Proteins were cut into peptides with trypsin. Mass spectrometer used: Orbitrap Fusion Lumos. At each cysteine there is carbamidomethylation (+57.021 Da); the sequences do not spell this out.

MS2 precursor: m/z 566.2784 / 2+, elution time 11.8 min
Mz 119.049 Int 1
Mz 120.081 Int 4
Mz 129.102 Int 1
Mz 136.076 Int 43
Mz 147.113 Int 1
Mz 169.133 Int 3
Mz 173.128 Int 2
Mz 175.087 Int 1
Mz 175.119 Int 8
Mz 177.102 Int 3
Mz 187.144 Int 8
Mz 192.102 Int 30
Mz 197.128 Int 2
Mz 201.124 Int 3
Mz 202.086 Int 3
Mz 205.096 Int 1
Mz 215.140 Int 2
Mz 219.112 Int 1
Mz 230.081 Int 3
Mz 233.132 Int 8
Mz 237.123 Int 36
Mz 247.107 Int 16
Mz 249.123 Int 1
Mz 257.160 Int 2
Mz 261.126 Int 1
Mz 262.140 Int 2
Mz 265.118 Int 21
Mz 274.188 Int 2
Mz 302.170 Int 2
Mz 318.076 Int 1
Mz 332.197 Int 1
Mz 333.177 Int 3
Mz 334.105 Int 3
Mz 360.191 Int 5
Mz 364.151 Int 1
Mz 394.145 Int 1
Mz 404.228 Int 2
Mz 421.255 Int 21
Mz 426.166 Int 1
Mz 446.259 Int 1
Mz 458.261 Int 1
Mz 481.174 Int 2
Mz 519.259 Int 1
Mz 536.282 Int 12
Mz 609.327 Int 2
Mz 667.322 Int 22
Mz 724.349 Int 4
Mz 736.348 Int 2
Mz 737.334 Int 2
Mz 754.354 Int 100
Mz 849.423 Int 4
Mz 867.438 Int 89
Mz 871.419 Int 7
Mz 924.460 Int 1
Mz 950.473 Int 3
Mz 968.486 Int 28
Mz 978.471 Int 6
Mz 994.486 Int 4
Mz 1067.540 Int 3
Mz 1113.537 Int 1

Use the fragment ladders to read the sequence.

The precursor has m/z 566.2784 and charge 2+, which gives a neutral mass of 1130.542 Da.

Take water plus a proton (19.018) as the start and read the y series from the C-terminus:
y1 175.119: +156.101 = R
y2 274.188: +99.069 = V
y3 421.255: +147.067 = F
y4 536.282: +115.027 = D
y5 667.322: +131.040 = M
y6 754.354: +87.032 = S
y7 867.438: +113.084 = L/I
y8 968.486: +101.048 = T
From the final y ion to the full peptide (MH+): 163.06 = Y

Assigned peptide YTISMDFVR, theoretical mass 1130.543 Da. The masses do not tell L from I, so that choice is not read from the ladders.

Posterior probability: 99%
Explained peaks:
120.081  immonium F
136.076  immonium Y
173.128  int IS-CO
175.119  y1
187.144  int TI-CO
197.128  int TI-H2O
201.124  int IS
215.140  int TI
237.123  a2
247.107  b2-H2O
257.160  y2-NH3
265.118  b2
274.188  y2
302.170  int TIS
334.105  int SMD
360.191  b3-H2O
394.145  int MDF
404.228  y3-NH3
421.255  y3
481.174  int SMDF
519.259  y4-NH3
536.282  y4
667.322  y5
736.348  y6-H2O
737.334  y6-NH3
754.354  y6
849.423  y7-H2O
867.438  y7
950.473  y8-H2O
968.486  y8